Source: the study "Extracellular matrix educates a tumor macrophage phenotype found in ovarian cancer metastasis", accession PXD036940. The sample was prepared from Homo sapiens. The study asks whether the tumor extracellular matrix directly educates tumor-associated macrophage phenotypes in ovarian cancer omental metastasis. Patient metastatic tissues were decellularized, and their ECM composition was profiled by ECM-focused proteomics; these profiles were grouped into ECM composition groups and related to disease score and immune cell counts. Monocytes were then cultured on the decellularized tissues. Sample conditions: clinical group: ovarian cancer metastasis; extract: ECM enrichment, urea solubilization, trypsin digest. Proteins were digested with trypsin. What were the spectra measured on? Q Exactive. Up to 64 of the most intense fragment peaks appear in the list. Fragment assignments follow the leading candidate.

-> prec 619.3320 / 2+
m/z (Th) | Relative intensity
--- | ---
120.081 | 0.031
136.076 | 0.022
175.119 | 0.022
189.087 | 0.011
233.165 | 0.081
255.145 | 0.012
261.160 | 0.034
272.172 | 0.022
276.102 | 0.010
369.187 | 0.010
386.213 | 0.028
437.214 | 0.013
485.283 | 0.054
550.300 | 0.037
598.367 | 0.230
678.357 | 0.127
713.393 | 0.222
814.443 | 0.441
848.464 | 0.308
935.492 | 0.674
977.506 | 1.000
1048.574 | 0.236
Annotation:
| m/z | ion |
|---|---|
| 175.12 | y1 |
| 272.17 | y2 |
| 386.21 | y3 |
| 485.28 | y4 |
| 598.37 | y5 |
| 713.39 | y6 |
| 814.44 | y7 |
| 977.51 | y8 |
| 261.16 | b2 |
| 255.15 | y2-NH3 |
| 369.19 | y3-NH3 |
| 233.17 | a2 |
| 120.08 | immonium F |
| 136.08 | immonium Y |
Interpretation: LFYTDLVNPR
How sure: confident, 99%
Modified residues: none; Error: -0.7 ppm; Share of listed intensity explained: 61%; Bond coverage: 8 of 9; Source protein: Nidogen-2 (NID2, Q14112); Position in protein: 1223-1232; Taxon: Homo sapiens